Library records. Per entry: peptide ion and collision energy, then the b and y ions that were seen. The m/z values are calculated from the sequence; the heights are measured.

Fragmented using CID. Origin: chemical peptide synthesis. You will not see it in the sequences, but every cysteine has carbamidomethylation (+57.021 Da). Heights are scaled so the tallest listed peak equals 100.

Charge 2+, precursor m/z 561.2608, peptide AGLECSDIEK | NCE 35
242.150 : 11 b3 / 276.155 : 8 y2 / 296.153 : 1 y5++ / 371.193 : 15 b4 / 376.168 : 1 y6++ / 389.239 : 8 y3 / 440.689 : 7 y7++ / 497.232 : 62 y8++
504.266 : 10 y4 / 525.742 : 15 y9++ / 531.223 : 10 b5 / 591.298 : 32 y5 / 618.255 : 3 b6 / 733.282 : 8 b7 / 751.329 : 100 y6 / 846.366 : 8 b8
880.372 : 66 y7 / 975.409 : 11 b9 / 993.456 : 4 y8 / 1050.477 : 3 y9

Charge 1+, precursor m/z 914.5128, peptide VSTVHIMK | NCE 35
278.153 : 1 y2 / 288.155 : 1 b3 / 387.224 : 1 b4 / 391.237 : 3 y3 / 524.283 : 34 b5 / 528.296 : 23 y4 / 627.365 : 6 y5 / 637.367 : 100 b6
728.412 : 6 y6 / 768.407 : 64 b7 / 815.444 : 2 y7

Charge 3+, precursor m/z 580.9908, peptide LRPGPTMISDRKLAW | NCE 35
184.126 : 1 b3++ / 205.097 : 8 y1 / 259.160 : 1 y4++ / 261.163 : 1 b5++ / 270.192 : 7 b2 / 276.134 : 8 y2 / 311.687 : 2 b6++ / 337.211 : 17 y5++
367.245 : 1 b3 / 377.207 : 11 b7++ / 389.218 : 1 y3 / 394.724 : 1 y6++ / 424.267 : 2 b4 / 433.749 : 10 b8++ / 438.240 : 6 y7++ / 477.265 : 3 b9++
494.782 : 16 y8++ / 517.313 : 3 y4 / 521.319 : 1 b5 / 534.779 : 1 b10++ / 560.303 : 7 y9++ / 610.826 : 1 y10++ / 612.830 : 7 b11++ / 622.367 : 12 b6
659.353 : 4 y11++ / 673.414 : 3 y5 / 676.877 : 13 b12++ / 687.864 : 2 y12++ / 733.419 : 19 b13++ / 736.390 : 46 y13++ / 753.408 : 36 b7 / 768.938 : 100 b14++
788.441 : 6 y6 / 814.440 : 1 y14++ / 866.492 : 4 b8 / 875.473 : 24 y7 / 953.524 : 1 b9 / 988.557 : 8 y8 / 1068.551 : 9 b10 / 1119.598 : 1 y9
1220.646 : 1 y10 / 1224.652 : 1 b11 / 1374.720 : 1 y12

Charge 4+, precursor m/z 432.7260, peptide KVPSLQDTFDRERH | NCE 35
156.077 : 2 y1 / 163.115 : 1 b3++ / 199.779 : 1 y4+++ / 206.631 : 6 b4++ / 228.171 : 6 b2 / 238.121 : 1 y5+++ / 263.173 : 4 b5++ / 287.144 : 1 y6+++
299.164 : 2 y4++ / 312.178 : 1 y2 / 320.826 : 2 y7+++ / 325.223 : 1 b3 / 327.203 : 31 b6++ / 356.678 : 2 y5++ / 359.169 : 6 y8+++ / 384.716 : 3 b7++
401.855 : 31 y9+++ / 412.255 : 22 b4 / 435.240 : 1 b8++ / 439.550 : 2 y10+++ / 441.220 : 1 y3 / 468.560 : 3 y11+++ / 480.736 : 14 y7++ / 500.911 : 23 y12+++
525.340 : 24 b5 / 533.934 : 1 y13+++ / 538.249 : 100 y8++ / 566.288 : 1 b10++ / 602.279 : 42 y9++ / 644.338 : 1 b11++ / 653.398 : 1 b6 / 658.821 : 1 y10++
702.337 : 1 y11++ / 712.349 : 1 y5 / 768.425 : 1 b7 / 800.397 : 1 y13++ / 859.417 : 1 y6 / 869.473 : 1 b8 / 1131.568 : 1 b10

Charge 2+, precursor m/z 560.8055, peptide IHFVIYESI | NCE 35
219.134 : 43 y2 / 249.147 : 1 b4++ / 251.150 : 4 b2 / 348.177 : 16 y3 / 387.221 : 2 b6++ / 398.219 : 5 b3 / 451.742 : 14 b7++ / 495.258 : 81 b8++
497.287 : 25 b4 / 504.263 : 21 y8++ / 511.240 : 56 y4 / 610.371 : 90 b5 / 624.324 : 15 y5 / 723.392 : 2 y6 / 773.434 : 42 b6 / 870.461 : 4 y7
902.477 : 100 b7 / 989.509 : 42 b8 / 1007.520 : 2 y8

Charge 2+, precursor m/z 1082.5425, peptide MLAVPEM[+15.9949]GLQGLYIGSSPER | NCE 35
316.169 : 2 b3 / 401.214 : 2 y3 / 415.237 : 3 b4 / 488.246 : 3 y4 / 512.290 : 1 b5 / 575.278 : 1 y5 / 632.300 : 13 y6 / 641.333 : 1 b6
745.384 : 8 y7 / 788.368 : 1 b7 / 826.901 : 1 y15++ / 845.390 : 1 b8 / 875.427 : 100 y16++ / 908.447 : 11 y8 / 958.474 : 3 b9 / 1017.022 : 1 y19++
1021.531 : 2 y9 / 1078.553 : 1 y10 / 1086.532 : 1 b10 / 1143.554 : 1 b11 / 1206.611 : 5 y11 / 1256.638 : 7 b12 / 1319.695 : 1 y12 / 1376.717 : 4 y13
1419.701 : 5 b13 / 1523.752 : 2 y14 / 1532.785 : 8 b14 / 1589.807 : 1 b15 / 1652.795 : 1 y15 / 1676.839 : 1 b16 / 1749.848 : 29 y16 / 1763.871 : 2 b17
1860.923 : 1 b18 / 1919.953 : 1 y18 / 1989.966 : 1 b19

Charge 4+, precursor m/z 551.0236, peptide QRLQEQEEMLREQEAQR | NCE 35
175.119 : 1 y1 / 187.611 : 1 y3++ / 199.629 : 1 b3++ / 252.132 : 1 y4++ / 263.658 : 3 b4++ / 285.167 : 3 b2 / 303.178 : 2 y2 / 316.162 : 1 y5++
328.180 : 7 b5++ / 374.215 : 10 y3 / 380.683 : 1 y6++ / 387.533 : 4 y9+++ / 392.209 : 16 b6++ / 398.251 : 4 b3 / 430.547 : 2 y10+++ / 456.730 : 23 b7++
458.733 : 12 y7++ / 481.245 : 4 b11+++ / 503.257 : 8 y4 / 515.275 : 45 y8++ / 516.247 : 13 y12+++ / 521.252 : 12 b8++ / 524.260 : 3 b12+++ / 526.310 : 12 b4
559.262 : 1 y13+++ / 566.946 : 1 b13+++ / 580.796 : 64 y9++ / 586.772 : 6 b9++ / 609.960 : 4 b14+++ / 631.316 : 1 y5 / 633.639 : 4 b15+++ / 639.643 : 8 y15+++
643.314 : 3 b10++ / 645.317 : 100 y10++ / 655.352 : 10 b5 / 676.325 : 1 b16+++ / 691.676 : 5 y16+++ / 709.838 : 100 y11++ / 721.364 : 2 b11++ / 760.358 : 3 y6
773.868 : 23 y12++ / 783.411 : 4 b6 / 785.886 : 1 b12++ / 838.389 : 9 y13++ / 902.418 : 1 y14++ / 912.453 : 2 b7 / 916.460 : 1 y7 / 958.960 : 1 y15++
1041.496 : 1 b8 / 1172.536 : 1 b9

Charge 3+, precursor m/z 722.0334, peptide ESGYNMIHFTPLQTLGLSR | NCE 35
217.082 : 1 b2 / 262.151 : 10 y2 / 273.174 : 2 y5++ / 274.103 : 1 b3 / 323.698 : 1 y6++ / 375.235 : 11 y3 / 432.257 : 100 y4 / 437.167 : 2 b4
444.269 : 1 y8++ / 466.700 : 1 b8++ / 492.795 : 52 y9++ / 540.234 : 3 b9++ / 543.319 : 6 y10++ / 545.341 : 36 y5 / 551.210 : 7 b5 / 616.854 : 6 y11++
639.285 : 3 b11++ / 646.388 : 57 y6 / 695.827 : 25 b12++ / 741.925 : 22 y13++ / 759.856 : 12 b13++ / 774.447 : 47 y7 / 795.334 : 4 b7 / 866.922 : 20 b15++
887.531 : 14 y8 / 895.433 : 10 b16++ / 932.393 : 4 b8 / 984.584 : 54 y9 / 1018.025 : 1 y18++ / 1079.462 : 1 b9 / 1085.631 : 2 y10 / 1180.509 : 13 b10
1232.700 : 2 y11 / 1277.562 : 1 b11 / 1390.646 : 1 b12 / 1518.705 : 1 b13

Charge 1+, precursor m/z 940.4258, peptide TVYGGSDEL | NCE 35
364.187 : 1 b3 / 376.171 : 1 y3 / 421.208 : 1 b4 / 463.203 : 1 y4 / 478.230 : 1 b5 / 520.225 : 3 y5 / 565.262 : 3 b6 / 577.246 : 22 y6
680.289 : 16 b7 / 740.310 : 100 y7 / 809.331 : 34 b8 / 839.378 : 1 y8

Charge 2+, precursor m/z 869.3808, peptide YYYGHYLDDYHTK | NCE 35
248.160 : 2 y2 / 327.134 : 10 b2 / 385.219 : 8 y3 / 389.672 : 1 y6++ / 424.174 : 1 b6++ / 446.214 : 1 y7++ / 490.197 : 3 b3 / 527.746 : 1 y8++
538.230 : 1 b8++ / 547.219 : 3 b4 / 548.283 : 53 y4 / 596.275 : 19 y9++ / 624.786 : 18 y10++ / 663.310 : 44 y5 / 677.275 : 1 b10++ / 684.278 : 42 b5
706.318 : 69 y11++ / 745.804 : 24 b11++ / 778.337 : 34 y6 / 787.849 : 25 y12++ / 796.328 : 53 b12++ / 847.341 : 55 b6 / 891.421 : 44 y7 / 960.425 : 25 b7
1054.484 : 77 y8 / 1075.452 : 56 b8 / 1190.479 : 100 b9 / 1191.543 : 44 y9 / 1248.564 : 43 y10 / 1353.542 : 25 b10 / 1411.628 : 16 y11 / 1490.601 : 21 b11
1574.691 : 1 y12 / 1591.649 : 2 b12

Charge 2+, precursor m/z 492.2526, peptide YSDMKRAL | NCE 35
203.139 : 2 y2 / 244.171 : 1 y4++ / 251.103 : 14 b2 / 309.691 : 41 y5++ / 359.240 : 29 y3 / 366.130 : 36 b3 / 367.205 : 76 y6++ / 391.187 : 5 b6++
410.721 : 100 y7++ / 426.705 : 25 b7++ / 487.335 : 34 y4 / 497.170 : 1 b4 / 618.376 : 55 y5 / 625.265 : 1 b5 / 733.403 : 54 y6 / 781.366 : 3 b6
820.435 : 16 y7 / 852.403 : 1 b7

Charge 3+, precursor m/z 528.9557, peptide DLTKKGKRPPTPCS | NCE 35
229.118 : 7 b2 / 266.081 : 10 y2 / 322.192 : 1 b6++ / 330.166 : 3 b3 / 363.133 : 37 y3 / 386.240 : 4 b7++ / 458.261 : 2 b4 / 464.181 : 16 y4
464.290 : 16 b8++ / 500.256 : 22 y9++ / 512.817 : 7 b9++ / 561.234 : 2 y5 / 561.343 : 2 b10++ / 564.303 : 14 y10++ / 586.356 : 6 b5 / 611.867 : 48 b11++
628.351 : 18 y11++ / 643.377 : 6 b6 / 658.286 : 11 y6 / 660.393 : 18 b12++ / 678.874 : 100 y12++ / 735.417 : 3 y13++ / 740.409 : 91 b13++ / 771.472 : 1 b7
814.388 : 3 y7 / 927.573 : 1 b8 / 942.483 : 1 y8 / 999.504 : 1 y9 / 1024.626 : 1 b9 / 1121.679 : 1 b10 / 1127.599 : 1 y10 / 1222.727 : 1 b11

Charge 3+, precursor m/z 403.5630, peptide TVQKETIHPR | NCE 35
175.119 : 18 y1 / 201.123 : 31 b2 / 205.119 : 13 y3++ / 229.142 : 3 b4++ / 261.661 : 3 y4++ / 272.172 : 37 y2 / 293.663 : 2 b5++ / 312.185 : 12 y5++
329.182 : 8 b3 / 344.187 : 6 b6++ / 376.706 : 15 y6++ / 409.231 : 18 y3 / 440.754 : 23 y7++ / 457.277 : 7 b4 / 469.259 : 16 b8++ / 504.783 : 100 y8++
517.785 : 5 b9++ / 522.315 : 3 y4 / 554.317 : 18 y9++ / 586.320 : 5 b5 / 623.362 : 5 y5 / 687.367 : 4 b6 / 752.405 : 5 y6 / 800.451 : 3 b7